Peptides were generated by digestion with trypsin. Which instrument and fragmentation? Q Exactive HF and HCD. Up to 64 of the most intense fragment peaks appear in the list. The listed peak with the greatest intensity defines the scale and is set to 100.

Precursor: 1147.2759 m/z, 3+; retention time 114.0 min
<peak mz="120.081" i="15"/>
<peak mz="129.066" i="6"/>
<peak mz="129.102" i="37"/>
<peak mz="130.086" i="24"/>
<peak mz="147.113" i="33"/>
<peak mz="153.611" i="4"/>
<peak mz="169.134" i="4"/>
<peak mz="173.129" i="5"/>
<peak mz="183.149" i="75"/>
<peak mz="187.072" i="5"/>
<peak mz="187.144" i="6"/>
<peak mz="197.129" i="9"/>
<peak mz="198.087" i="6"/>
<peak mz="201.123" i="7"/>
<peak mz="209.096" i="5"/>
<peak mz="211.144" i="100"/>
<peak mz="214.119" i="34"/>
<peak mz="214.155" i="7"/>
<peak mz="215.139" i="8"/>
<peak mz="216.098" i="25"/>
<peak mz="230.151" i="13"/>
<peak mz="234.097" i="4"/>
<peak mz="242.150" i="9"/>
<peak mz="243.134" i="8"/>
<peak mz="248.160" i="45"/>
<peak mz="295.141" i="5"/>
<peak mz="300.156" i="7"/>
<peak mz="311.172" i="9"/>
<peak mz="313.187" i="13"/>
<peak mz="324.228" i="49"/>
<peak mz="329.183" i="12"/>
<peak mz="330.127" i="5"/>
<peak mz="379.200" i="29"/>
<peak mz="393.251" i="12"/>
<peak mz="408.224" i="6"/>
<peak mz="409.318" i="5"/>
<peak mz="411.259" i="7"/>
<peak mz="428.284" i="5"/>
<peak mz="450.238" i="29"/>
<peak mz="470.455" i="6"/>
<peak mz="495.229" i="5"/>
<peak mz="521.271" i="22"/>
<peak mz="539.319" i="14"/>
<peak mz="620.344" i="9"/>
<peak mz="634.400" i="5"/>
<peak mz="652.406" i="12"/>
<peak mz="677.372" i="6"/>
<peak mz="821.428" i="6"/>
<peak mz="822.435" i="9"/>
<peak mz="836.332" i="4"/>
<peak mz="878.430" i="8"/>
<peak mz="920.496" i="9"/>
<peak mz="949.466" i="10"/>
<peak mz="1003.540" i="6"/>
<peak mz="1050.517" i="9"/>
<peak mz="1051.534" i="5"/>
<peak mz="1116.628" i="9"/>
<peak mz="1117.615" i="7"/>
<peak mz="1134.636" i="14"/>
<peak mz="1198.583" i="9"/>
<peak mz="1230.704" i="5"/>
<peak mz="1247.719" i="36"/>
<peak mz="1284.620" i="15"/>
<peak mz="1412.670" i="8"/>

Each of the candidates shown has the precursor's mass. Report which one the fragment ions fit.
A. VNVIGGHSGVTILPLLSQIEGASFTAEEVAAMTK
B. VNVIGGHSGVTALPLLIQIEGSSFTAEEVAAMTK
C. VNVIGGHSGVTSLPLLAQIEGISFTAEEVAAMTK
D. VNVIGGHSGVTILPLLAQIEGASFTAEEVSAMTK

A, which is VNVIGGHSGVTILPLLSQIEGASFTAEEVAAMTK.

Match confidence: very high, 99%
Ions assigned: 147.11 = y1 | 248.16 = y2 | 379.20 = y3 | 450.24 = y4 | 521.27 = y5 | 620.34 = y6 | 878.43 = y8 | 949.47 = y9 | 1050.52 = y10 | 1284.62 = y12 | 1412.67 = y14 | 214.12 = b2 | 313.19 = b3 | 677.37 = b7 | 821.43 = b9 | 920.50 = b10 | 1134.64 = b12 | 1247.72 = b13 | 129.10 = y1-H2O | 130.09 = y1-NH3 | 230.15 = y2-H2O | 1003.54 = b11-H2O | 1116.63 = b12-H2O | 129.07 = int. GA | 173.13 = int. VT-CO | 183.15 = int. LP-CO | 187.07 = int. EG | 187.14 = int. TI-CO | 197.13 = int. TI-H2O | 198.09 = int. SQ-H2O | 201.12 = int. VT | 211.14 = int. LP | 214.16 = int. QI-CO | 215.14 = int. TI | 216.10 = int. SQ | 242.15 = int. QI | 243.13 = int. IE | 300.16 = int. IEG | 311.17 = int. LSQ-H2O | 324.23 = int. ILP | 329.18 = int. LSQ | 330.13 = int. AEE | 411.26 = int. PLLS | 539.32 = int. PLLSQ | 652.41 = int. PLLSQI | 120.08 = imm. F